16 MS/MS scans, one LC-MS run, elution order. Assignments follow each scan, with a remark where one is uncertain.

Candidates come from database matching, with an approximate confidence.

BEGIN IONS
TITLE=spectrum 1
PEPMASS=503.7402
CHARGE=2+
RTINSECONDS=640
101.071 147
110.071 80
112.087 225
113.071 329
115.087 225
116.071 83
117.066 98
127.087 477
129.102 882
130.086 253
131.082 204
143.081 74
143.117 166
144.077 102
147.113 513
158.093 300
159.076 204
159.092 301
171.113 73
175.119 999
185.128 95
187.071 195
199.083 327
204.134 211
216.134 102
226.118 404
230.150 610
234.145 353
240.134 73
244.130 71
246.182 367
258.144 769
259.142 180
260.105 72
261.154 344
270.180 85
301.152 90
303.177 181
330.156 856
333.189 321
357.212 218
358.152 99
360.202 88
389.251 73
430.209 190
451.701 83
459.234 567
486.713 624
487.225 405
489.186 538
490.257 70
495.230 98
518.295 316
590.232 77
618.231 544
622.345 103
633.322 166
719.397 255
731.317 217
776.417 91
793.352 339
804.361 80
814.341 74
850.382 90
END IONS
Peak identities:
175.119  y1+
389.251  y3+
518.295  y4+
633.322  y5+
793.352  y6+
489.186  b3+
618.231  b4+
731.317  b5+
158.093  y1-NH3+
259.142  y2-NH3+
590.232  a4+
495.230  prec-NH3++
112.087  R-NH3 immonium
Interpretation: [Carbamidomethyl]-RC[Carbamidomethyl]DELTR (confidence 0.85); else another sequence or form (confidence 0.15)
PTMs: carbamidomethylation on the N-terminus and carbamidomethylation on C2; Molecular formula: C38H67N15O15S; Organism: Mus musculus

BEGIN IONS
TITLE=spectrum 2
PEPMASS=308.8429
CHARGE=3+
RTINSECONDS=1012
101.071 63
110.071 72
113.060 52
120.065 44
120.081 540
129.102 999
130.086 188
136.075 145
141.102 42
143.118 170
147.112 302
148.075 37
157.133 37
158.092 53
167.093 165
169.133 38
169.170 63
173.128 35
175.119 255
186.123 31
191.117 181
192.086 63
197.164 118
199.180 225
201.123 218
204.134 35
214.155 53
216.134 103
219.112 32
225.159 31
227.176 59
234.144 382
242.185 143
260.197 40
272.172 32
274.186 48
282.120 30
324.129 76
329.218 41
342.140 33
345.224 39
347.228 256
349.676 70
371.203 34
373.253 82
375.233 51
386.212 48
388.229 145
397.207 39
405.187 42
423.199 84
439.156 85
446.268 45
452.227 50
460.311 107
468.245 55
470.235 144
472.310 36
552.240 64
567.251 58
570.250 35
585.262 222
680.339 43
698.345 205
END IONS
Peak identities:
147.112  y1+
470.235  y3+
585.262  y4+
698.345  y5+
349.676  y5++
227.176  b2+
129.102  y1-H2O+
130.086  y1-NH3+
452.227  y3-H2O+
567.251  y4-H2O+
680.339  y5-H2O+
199.180  a2+
423.199  int LDH[Carbamidomethyl]
439.156  int DH[Carbamidomethyl]E
552.240  int LDH[Carbamidomethyl]E
110.071  H immonium
Interpretation: IILDH[Carbamidomethyl]EK (confidence 0.65); else IILDHE[Carbamidomethyl]K (confidence 0.10); else another sequence or form (confidence 0.25)
The site of the modification is ambiguous.

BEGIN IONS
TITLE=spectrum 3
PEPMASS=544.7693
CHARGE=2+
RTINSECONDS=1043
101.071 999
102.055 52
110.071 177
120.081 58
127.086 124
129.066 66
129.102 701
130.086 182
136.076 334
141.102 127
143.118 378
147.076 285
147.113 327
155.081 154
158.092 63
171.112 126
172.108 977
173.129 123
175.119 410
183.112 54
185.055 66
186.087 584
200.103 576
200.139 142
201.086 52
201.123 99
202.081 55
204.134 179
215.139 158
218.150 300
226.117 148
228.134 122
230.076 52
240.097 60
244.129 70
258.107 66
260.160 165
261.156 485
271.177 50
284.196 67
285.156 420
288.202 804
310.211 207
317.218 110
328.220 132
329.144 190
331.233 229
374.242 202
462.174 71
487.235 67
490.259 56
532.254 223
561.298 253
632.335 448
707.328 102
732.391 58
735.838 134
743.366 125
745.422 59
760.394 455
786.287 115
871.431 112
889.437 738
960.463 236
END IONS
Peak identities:
175.119  y1+
288.202  y2+
490.259  y4+
561.298  y5+
632.335  y6+
760.394  y7+
889.437  y8+
129.066  b1+
200.103  b2+
329.144  b3+
158.092  y1-NH3+
271.177  y2-NH3+
743.366  y7-NH3+
871.431  y8-H2O+
101.071  a1+
172.108  a2+
201.086  int AE
240.097  int EQ-H2O
258.107  int EQ
102.055  E immonium
Interpretation: [Carbamidomethyl]-AAEQAASDLR (confidence 0.85); else another sequence or form (confidence 0.15)
PTMs: carbamidomethylation on the N-terminus; Molecular formula: C43H73N15O18; Organism: Mus musculus

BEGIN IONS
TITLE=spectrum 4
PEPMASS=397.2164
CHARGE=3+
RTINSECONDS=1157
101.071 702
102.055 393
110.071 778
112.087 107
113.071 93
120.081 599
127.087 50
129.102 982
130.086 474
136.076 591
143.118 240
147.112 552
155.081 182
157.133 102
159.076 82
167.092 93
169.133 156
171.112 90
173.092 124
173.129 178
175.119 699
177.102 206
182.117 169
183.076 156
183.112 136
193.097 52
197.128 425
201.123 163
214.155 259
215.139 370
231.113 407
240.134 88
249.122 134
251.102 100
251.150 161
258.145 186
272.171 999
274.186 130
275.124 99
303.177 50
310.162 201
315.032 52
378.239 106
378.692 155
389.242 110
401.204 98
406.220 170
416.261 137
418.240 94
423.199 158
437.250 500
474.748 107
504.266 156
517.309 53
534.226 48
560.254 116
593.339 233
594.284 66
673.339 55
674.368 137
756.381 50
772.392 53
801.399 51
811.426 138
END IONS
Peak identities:
147.112  y1+
389.242  y3+
504.266  y4+
674.368  y6+
811.426  y7+
406.220  y7++
801.399  b7+
401.204  b7++
129.102  y1-H2O+
130.086  y1-NH3+
258.145  y2-H2O+
157.133  a2+
423.199  int HGID
102.055  E immonium
110.071  H immonium
Interpretation: ALH[Carbamidomethyl]HGIDLEK (confidence 0.35); else [Carbamidomethyl]-ALHHGIDLEK (confidence 0.25); else another sequence or form (confidence 0.40)
The site of the modification is ambiguous.

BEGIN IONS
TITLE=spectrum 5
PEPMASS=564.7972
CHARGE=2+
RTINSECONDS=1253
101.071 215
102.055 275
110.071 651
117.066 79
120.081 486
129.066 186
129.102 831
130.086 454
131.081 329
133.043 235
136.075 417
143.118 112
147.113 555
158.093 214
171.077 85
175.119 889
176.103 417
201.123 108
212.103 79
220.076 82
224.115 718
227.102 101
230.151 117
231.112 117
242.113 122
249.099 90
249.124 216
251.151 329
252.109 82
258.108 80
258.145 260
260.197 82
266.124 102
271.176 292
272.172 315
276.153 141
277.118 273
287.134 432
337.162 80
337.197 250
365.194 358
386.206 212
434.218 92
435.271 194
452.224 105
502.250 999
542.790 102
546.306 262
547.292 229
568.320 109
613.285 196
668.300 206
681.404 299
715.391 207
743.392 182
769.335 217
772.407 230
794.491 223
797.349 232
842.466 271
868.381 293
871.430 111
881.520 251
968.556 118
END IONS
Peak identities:
147.113  y1+
276.153  y2+
502.250  y4+
743.392  y6+
842.466  y7+
287.134  b2+
386.206  b3+
129.102  y1-H2O+
130.086  y1-NH3+
258.145  y2-H2O+
613.285  y5-NH3+
131.081  a1+
101.071  Q immonium
102.055  E immonium
Interpretation: [Carbamidomethyl]-TQVLQPEEK (confidence 0.65); else another sequence or form (confidence 0.35)

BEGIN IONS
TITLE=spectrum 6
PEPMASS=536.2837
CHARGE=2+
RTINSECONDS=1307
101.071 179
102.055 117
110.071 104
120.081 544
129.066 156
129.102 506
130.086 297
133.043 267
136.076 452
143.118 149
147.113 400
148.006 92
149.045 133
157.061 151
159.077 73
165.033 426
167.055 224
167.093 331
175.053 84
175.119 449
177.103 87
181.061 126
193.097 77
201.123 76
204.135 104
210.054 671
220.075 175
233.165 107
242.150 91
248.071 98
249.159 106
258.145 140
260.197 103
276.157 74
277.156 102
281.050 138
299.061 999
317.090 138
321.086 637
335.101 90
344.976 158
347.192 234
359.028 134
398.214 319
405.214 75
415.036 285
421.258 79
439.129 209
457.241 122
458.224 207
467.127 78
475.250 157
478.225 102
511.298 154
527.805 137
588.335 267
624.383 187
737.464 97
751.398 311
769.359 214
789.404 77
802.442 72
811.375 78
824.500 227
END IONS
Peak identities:
147.113  y1+
204.135  y2+
398.214  y3+
511.298  y4+
624.383  y5+
737.464  y6+
824.500  y7+
248.071  b2+
335.101  b3+
129.102  y1-H2O+
130.086  y1-NH3+
317.090  b3-H2O+
133.043  a1+
220.075  a2+
421.258  int LLH[Carbamidomethyl]
110.071  H immonium
Interpretation: C[Carbamidomethyl]SSILLH[Carbamidomethyl]GK (confidence 0.90)
PTMs: carbamidomethylation on C1 and carbamidomethylation on H7; Molecular formula: C45H78N14O14S; Organism: Mus musculus

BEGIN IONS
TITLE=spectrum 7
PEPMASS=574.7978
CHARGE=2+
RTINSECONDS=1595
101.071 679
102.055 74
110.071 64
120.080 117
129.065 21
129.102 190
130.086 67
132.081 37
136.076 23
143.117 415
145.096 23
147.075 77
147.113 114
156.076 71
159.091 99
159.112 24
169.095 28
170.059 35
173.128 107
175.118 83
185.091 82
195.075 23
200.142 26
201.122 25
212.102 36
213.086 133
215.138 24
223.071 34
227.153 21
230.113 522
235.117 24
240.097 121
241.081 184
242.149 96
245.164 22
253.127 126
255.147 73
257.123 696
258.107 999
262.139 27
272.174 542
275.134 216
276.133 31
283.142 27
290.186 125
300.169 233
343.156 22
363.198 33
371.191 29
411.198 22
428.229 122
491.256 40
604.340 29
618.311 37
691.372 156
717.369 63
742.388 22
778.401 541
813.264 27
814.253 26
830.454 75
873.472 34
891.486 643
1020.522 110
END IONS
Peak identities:
175.118  y1+
363.198  y3+
491.256  y4+
604.340  y5+
691.372  y6+
778.401  y7+
891.486  y8+
1020.522  y9+
129.065  b1+
258.107  b2+
371.191  b3+
873.472  y8-H2O+
240.097  b2-H2O+
101.071  a1+
230.113  a2+
173.128  int LS-CO
201.122  int LS
242.149  int LQ
102.055  E immonium
Interpretation: [Carbamidomethyl]-AELSSLQTSR (confidence 0.50); else AE[Carbamidomethyl]LSSLQTSR (confidence 0.10); else another sequence or form (confidence 0.40)
The site of the modification is ambiguous.

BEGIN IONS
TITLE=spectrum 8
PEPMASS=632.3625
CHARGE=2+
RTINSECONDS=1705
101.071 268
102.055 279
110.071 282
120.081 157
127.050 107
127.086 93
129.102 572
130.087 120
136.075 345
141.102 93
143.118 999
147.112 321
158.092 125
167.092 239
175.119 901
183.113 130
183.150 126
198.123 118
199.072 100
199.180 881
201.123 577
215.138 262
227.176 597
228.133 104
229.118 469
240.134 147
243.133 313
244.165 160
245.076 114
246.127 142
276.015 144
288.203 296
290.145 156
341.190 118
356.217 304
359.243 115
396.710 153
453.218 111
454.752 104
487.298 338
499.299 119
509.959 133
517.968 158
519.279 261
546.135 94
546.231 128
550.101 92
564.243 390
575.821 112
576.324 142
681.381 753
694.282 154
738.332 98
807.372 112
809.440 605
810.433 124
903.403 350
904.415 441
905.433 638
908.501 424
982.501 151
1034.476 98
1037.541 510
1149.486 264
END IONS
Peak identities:
175.119  y1+
288.203  y2+
359.243  y3+
487.298  y4+
681.381  y5+
341.190  y5++
809.440  y6+
908.501  y7+
454.752  y7++
1037.541  y8+
519.279  y8++
575.821  y9++
227.176  b2+
356.217  b3+
158.092  y1-NH3+
396.710  y6-NH3++
199.180  a2+
101.071  Q immonium
102.055  E immonium
110.071  H immonium
576.324  y9++ isotope
Interpretation: LLEVQH[Carbamidomethyl]QALR (confidence 0.90)
PTMs: carbamidomethylation on H6; Molecular formula: C55H94N18O16; Organism: Mus musculus

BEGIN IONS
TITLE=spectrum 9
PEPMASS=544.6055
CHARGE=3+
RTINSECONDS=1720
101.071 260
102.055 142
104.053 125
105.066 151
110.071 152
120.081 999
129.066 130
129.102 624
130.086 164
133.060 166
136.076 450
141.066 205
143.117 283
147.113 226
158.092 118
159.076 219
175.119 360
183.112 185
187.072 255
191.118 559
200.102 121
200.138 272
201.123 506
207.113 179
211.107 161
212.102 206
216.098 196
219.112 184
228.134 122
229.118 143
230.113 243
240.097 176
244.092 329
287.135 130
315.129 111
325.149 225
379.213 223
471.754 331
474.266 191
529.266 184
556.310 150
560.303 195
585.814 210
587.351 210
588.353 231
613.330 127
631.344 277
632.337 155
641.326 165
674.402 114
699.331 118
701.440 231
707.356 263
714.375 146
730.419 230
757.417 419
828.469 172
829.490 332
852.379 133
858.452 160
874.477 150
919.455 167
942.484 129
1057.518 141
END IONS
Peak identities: none made
Interpretation: not identified

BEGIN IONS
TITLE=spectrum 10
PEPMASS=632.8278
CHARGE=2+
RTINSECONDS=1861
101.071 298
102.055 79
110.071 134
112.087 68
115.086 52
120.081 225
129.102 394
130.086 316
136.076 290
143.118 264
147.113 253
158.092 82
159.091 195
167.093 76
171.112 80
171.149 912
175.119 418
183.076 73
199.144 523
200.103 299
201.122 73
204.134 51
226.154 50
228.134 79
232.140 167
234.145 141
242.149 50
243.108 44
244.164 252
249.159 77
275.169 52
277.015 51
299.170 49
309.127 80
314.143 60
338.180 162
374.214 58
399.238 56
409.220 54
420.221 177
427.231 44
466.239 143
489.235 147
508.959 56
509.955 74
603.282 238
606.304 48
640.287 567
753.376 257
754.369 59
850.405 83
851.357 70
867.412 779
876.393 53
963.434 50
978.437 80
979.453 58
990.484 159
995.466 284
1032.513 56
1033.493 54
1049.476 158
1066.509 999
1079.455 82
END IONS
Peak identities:
175.119  y1+
338.180  y2+
466.239  y3+
640.287  y4+
753.376  y5+
867.412  y6+
995.466  y7+
1066.509  y8+
199.144  b2+
158.092  y1-NH3+
978.437  y7-NH3+
1049.476  y8-NH3+
171.149  a2+
143.118  int VA-CO
171.112  int VA
200.103  int AQ
228.134  int NI
243.108  int QN
299.170  int VAQ
314.143  int AQN
427.231  int AQNI
101.071  Q immonium
112.087  R-NH3 immonium
136.076  Y immonium
Interpretation: VVAQNIC[Propionamide]QYR (confidence 0.90)
PTMs: propionamide on C7; Molecular formula: C54H89N17O16S; Organism: Mus musculus

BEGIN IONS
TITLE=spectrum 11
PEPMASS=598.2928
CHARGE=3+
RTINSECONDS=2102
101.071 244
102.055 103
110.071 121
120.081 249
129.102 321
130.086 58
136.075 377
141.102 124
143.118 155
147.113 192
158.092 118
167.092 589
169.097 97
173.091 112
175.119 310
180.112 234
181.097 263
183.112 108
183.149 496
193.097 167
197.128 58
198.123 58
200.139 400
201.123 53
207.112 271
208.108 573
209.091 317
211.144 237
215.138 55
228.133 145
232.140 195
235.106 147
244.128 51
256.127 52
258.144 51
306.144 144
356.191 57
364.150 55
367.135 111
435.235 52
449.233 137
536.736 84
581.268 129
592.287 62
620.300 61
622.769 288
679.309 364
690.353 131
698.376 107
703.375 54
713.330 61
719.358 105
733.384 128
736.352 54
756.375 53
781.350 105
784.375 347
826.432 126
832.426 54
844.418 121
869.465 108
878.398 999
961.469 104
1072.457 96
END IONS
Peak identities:
175.119  y1+
232.140  y2+
181.097  y3++
581.268  y5+
781.350  y7+
878.398  y8+
536.736  y9++
622.769  y11++
679.309  y12++
784.375  y14++
158.092  y1-NH3+
208.108  b2-H2O+
209.091  b2-NH3+
306.144  b3-NH3+
703.375  b7-H2O+
449.233  b8-H2O++
101.071  a1+
198.123  a2+
592.287  prec-H2O+++
141.102  int PA-CO
169.097  int PA
183.149  int PL-CO
211.144  int PL
364.150  int AEY
367.135  int GDH[Carbamidomethyl]
690.353  int PLLGDH[Carbamidomethyl]
102.055  E immonium
110.071  H immonium
136.075  Y immonium
Interpretation: QPPLLGDH[Carbamidomethyl]PAEYGEGR (confidence 0.90)
PTMs: carbamidomethylation on H8; Molecular formula: C78H117N23O26; Organism: Mus musculus

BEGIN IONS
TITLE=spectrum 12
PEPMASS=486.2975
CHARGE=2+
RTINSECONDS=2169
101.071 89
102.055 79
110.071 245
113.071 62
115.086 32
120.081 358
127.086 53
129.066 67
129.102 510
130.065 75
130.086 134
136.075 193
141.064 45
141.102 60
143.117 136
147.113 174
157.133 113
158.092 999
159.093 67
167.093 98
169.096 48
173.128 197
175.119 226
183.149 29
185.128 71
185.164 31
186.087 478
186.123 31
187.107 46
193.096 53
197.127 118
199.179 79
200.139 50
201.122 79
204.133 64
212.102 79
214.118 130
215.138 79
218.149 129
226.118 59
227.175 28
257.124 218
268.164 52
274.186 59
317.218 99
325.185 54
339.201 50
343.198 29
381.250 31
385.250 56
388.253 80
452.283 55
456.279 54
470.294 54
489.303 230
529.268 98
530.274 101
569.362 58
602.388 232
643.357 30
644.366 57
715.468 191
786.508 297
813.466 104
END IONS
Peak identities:
147.113  y1+
218.149  y2+
317.218  y3+
388.253  y4+
489.303  y5+
602.388  y6+
715.468  y7+
786.508  y8+
186.087  b2+
257.124  b3+
129.102  y1-H2O+
130.086  y1-NH3+
200.139  y2-H2O+
201.122  y2-NH3+
158.092  a2+
157.133  int AL-CO
185.128  int AL
197.127  int IT-H2O
199.179  int LI-CO
215.138  int IT
227.175  int LI
343.198  int TAVA
Interpretation: [Carbamidomethyl]-GAALITAVAK (confidence 0.70); else another sequence or form (confidence 0.30)

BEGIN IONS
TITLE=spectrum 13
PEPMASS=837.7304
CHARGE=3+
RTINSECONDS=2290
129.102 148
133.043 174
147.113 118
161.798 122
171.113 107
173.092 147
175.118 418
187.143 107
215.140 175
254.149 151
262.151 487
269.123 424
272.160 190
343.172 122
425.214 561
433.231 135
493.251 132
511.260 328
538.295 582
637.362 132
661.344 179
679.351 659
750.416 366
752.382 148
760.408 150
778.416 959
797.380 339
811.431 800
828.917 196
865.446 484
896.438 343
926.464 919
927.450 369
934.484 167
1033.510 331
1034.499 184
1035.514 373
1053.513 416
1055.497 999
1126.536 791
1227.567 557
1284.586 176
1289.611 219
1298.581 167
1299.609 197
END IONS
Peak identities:
175.118  y1+
262.151  y2+
425.214  y3+
538.295  y4+
637.362  y5+
811.431  y7+
926.464  y8+
1055.497  y9+
1126.536  y10+
1227.567  y11+
343.172  b2+
511.260  b4+
679.351  b6+
778.416  b7+
865.446  b8+
433.231  b8++
1053.513  b10+
1284.586  b12+
493.251  b4-H2O+
661.344  b6-H2O+
760.408  b7-H2O+
934.484  b9-H2O+
1035.514  b10-H2O+
171.113  int AV
173.092  int AT
133.043  C(cam) immonium
Interpretation: [Carbamidomethyl]-ERPAPAVSSTC[Carbamidomethyl]ATAEDSSVLYSR (confidence 0.75); else another sequence or form (confidence 0.25)

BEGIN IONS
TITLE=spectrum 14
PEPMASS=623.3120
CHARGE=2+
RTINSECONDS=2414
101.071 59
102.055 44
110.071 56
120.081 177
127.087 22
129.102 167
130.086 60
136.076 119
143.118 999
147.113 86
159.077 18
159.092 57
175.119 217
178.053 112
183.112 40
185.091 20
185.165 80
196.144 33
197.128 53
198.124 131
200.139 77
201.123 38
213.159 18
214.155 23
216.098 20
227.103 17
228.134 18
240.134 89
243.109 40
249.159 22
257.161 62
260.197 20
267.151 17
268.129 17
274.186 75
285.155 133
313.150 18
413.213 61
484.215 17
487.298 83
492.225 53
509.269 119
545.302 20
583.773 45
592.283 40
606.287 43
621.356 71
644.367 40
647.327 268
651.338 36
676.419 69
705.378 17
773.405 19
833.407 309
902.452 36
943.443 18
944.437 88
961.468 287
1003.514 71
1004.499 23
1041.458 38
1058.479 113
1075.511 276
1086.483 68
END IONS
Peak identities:
175.119  y1+
274.186  y2+
487.298  y4+
647.327  y5+
833.407  y6+
961.468  y7+
1075.511  y8+
285.155  b2+
413.213  b3+
944.437  y7-NH3+
1058.479  y8-NH3+
268.129  b2-NH3+
143.118  a1+
257.161  a2+
243.109  int NQ
101.071  Q immonium
159.092  W immonium
Interpretation: [Carbamidomethyl]-LNQWC[Carbamidomethyl]NVVR (confidence 0.75); else another sequence or form (confidence 0.25)

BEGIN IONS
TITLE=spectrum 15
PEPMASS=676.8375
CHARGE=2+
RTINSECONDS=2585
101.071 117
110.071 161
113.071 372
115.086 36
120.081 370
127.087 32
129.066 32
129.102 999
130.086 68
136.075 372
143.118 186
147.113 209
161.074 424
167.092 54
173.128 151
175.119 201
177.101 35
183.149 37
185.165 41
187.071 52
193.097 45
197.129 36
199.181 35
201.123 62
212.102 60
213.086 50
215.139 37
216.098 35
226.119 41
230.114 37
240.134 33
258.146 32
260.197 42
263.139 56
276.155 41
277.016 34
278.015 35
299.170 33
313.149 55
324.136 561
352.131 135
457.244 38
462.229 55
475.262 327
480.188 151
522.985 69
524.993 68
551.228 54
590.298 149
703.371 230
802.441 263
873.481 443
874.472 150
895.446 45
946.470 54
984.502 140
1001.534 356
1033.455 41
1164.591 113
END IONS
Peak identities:
175.119  y1+
475.262  y4+
703.371  y6+
802.441  y7+
873.481  y8+
1001.534  y9+
1164.591  y10+
352.131  b2+
480.188  b3+
551.228  b4+
457.244  y4-H2O+
984.502  y9-NH3+
1033.455  b9-NH3+
161.074  a1+
324.136  a2+
187.071  int DA
212.102  int TQ-H2O
230.114  int TQ
299.170  int QAV
101.071  Q immonium
136.075  Y immonium
Interpretation: [Carbamidomethyl]-MYQAVLDATQR (confidence 0.80); else M[Carbamidomethyl]YQAVLDATQR (confidence 0.10)
The site of the modification is ambiguous.
Organism: Mus musculus

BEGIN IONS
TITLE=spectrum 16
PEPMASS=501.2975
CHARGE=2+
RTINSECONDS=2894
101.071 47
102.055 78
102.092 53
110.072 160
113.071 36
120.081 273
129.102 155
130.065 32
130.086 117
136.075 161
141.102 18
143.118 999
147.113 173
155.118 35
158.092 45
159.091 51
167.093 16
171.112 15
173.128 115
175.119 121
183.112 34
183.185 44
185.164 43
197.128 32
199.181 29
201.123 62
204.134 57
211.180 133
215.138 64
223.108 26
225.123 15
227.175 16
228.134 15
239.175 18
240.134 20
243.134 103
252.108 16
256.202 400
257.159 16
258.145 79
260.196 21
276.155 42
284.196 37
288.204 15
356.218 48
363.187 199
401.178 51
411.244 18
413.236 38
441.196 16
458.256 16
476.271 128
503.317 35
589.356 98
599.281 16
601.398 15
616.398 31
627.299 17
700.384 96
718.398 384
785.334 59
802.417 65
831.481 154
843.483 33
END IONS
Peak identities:
147.113  y1+
276.155  y2+
363.187  y3+
476.271  y4+
589.356  y5+
718.398  y6+
831.481  y7+
171.112  b1+
284.196  b2+
413.236  b3+
129.102  y1-H2O+
130.086  y1-NH3+
258.145  y2-H2O+
458.256  y4-H2O+
700.384  y6-H2O+
143.118  a1+
256.202  a2+
173.128  int LS-CO
183.112  int LS-H2O
199.181  int IL-CO
201.123  int LS
215.138  int IE-CO
225.123  int IE-H2O
227.175  int IL
243.134  int IE
356.218  int IEI
102.055  E immonium
Interpretation: [Carbamidomethyl]-LIEILSEK (confidence 0.85); else another sequence or form (confidence 0.15)
PTMs: carbamidomethylation on the N-terminus; Molecular formula: C45H80N10O15; Organism: Mus musculus

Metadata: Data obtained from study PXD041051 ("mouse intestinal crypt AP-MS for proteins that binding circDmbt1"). The sample is from Mus musculus. This study looks for mouse intestinal crypt proteins that bind the circular RNA circDmbt1. Crypt protein extracts were pulled down with a biotin-labelled circDmbt1 probe or a control probe and analysed by mass spectrometry. The protease here was trypsin. The fragmentation method was HCD, and the measurements were made on Q Exactive.